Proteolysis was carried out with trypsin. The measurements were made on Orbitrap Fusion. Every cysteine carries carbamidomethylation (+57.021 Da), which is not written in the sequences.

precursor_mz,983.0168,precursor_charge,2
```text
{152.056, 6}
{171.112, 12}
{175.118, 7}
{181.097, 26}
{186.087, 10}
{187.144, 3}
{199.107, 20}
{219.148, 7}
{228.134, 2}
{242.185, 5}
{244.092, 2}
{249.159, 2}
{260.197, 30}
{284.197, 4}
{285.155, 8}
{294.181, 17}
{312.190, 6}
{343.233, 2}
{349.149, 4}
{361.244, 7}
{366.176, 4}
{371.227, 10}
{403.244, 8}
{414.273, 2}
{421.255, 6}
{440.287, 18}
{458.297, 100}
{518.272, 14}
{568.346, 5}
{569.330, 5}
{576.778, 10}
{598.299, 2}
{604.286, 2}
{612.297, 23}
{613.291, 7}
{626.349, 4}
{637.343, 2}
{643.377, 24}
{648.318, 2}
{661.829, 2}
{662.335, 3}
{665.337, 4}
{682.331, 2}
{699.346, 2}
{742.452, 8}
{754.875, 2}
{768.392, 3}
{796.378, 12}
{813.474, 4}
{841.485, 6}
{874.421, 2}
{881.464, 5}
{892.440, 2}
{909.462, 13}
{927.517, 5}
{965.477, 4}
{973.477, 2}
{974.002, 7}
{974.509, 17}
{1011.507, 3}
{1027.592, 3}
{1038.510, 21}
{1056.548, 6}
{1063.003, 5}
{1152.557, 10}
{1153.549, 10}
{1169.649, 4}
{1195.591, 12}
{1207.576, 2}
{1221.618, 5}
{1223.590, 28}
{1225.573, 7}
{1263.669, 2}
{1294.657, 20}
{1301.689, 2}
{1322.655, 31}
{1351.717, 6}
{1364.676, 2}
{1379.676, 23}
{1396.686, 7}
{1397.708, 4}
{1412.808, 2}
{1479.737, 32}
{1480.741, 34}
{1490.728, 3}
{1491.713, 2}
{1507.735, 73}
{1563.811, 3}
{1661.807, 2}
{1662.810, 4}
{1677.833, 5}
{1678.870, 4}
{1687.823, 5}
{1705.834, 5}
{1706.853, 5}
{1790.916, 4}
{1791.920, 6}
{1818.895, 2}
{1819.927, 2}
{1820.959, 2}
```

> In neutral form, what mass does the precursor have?
The neutral mass is 1964.019 Da, from (m/z − 1.00728) × 2.

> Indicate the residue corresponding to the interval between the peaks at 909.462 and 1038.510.
Difference 129.048, in line with glutamate (E) (residue mass 129.043).

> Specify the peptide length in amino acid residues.
Peptide length = 17 residues.

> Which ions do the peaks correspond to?
260.197  y2 +IK
361.244  y3 +T
458.297  y4 +P
643.377  y6 +GQ
742.452  y7 +V
813.474  y8 +A
927.517  y9 +N
1169.649  y11 +LE
403.244  b3 +FVR
518.272  b4 +D
665.337  b5 +F
796.378  b6 +M
909.462  b7 +L
1038.510  b8 +E
1152.557  b9 +N
576.778  b9^2
1223.590  b10 +A
612.297  b10^2
1322.655  b11 +V
661.829  b11^2
1379.676  b12 +G
1507.735  b13 +Q
1705.834  b15 +PT
242.185  y2-H2O
343.233  y3-H2O
440.287  y4-H2O
568.346  y5-H2O
569.330  y5-NH3
626.349  y6-NH3
648.318  b5-NH3
892.440  b7-NH3
1687.823  b15-H2O
219.148  a2
637.343  a5
881.464  a7
1195.591  a10
1294.657  a11
1479.737  a13
1677.833  a15
974.002  prec-H2O^2
974.509  prec-NH3^2
171.112  int(AV)
181.097  int(PT-H2O)
186.087  int(NA)
199.107  int(PT)
228.134  int(AVG)
244.092  int(EN)
285.155  int(NAV)
294.181  int(PTI-H2O)
312.190  int(PTI)
662.335  b11^2 13C
1480.741  a13 13C

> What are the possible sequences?
FVRDFMLENAVGQPTIK
Probability: 0.99
Could also be: n/a

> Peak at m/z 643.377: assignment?
m/z 643.377 is labelled y6, which refers to the last 6 residues (GQPTIK), charge 1+.

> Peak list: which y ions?
y2, y3, y4, y6, y7, y8, y9 and y11.

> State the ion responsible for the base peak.
The m/z 458.297 peak is y4, meaning the last 4 residues (PTIK), charge 1+.

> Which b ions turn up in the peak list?
b3, b4, b5, b6, b7, b8, b9, b10, b11, b12, b13 and b15.